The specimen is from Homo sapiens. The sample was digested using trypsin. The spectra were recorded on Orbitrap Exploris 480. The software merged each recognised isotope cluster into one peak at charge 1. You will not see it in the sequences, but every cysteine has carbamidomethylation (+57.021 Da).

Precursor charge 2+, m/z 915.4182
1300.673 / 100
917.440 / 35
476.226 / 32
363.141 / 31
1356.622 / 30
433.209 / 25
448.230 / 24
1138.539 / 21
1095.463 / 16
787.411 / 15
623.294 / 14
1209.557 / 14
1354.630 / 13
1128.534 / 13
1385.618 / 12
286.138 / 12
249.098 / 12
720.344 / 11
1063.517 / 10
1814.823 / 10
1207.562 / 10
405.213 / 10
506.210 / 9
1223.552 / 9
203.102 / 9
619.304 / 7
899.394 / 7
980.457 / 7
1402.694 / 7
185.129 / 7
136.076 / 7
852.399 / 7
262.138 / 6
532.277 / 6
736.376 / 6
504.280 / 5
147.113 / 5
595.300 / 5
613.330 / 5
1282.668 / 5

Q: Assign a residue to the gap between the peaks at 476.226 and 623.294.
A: The observed gap, 147.068, agrees with the residue mass of phenylalanine (F), 147.068.

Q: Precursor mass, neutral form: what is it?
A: 1828.822 Da [(m/z − 1.00728) × 2].

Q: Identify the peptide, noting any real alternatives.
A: (-17.03)-QHNIFLDQMTIDEDK [0.99]

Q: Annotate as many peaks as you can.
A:
476.226 b4
363.141 b3
448.230 a4
623.294 b5
1354.630 y11
249.098 b2
720.344 y6
1207.562 y10
506.210 y4
619.304 y5
262.138 y2
736.376 b6
147.113 y1
595.300 a5

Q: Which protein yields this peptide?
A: Kinesin-like protein KIF11 (KIF11, P52732), residues 876 to 890.